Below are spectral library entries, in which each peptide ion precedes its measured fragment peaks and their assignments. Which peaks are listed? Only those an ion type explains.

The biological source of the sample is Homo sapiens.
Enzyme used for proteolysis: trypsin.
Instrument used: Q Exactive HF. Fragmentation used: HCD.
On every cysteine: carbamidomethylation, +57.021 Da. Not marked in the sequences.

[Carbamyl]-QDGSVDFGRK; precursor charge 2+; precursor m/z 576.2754
  980.483, 70.7 (y9)
  865.455, 38.9 (y8)
  808.432, 29.0 (y7)
  721.400, 35.1 (y6)
  622.331, 83.4 (y5)
  507.304, 100.0 (y4)
  270.072, 32.5 (b2-NH3)
  172.072, 54.9 (b1)
  147.113, 44.8 (y1)
  144.077, 35.2 (a1)
  130.086, 28.7 (y1-NH3)
  129.102, 52.1 (y1-H2O)
Assignment confidence: 0.85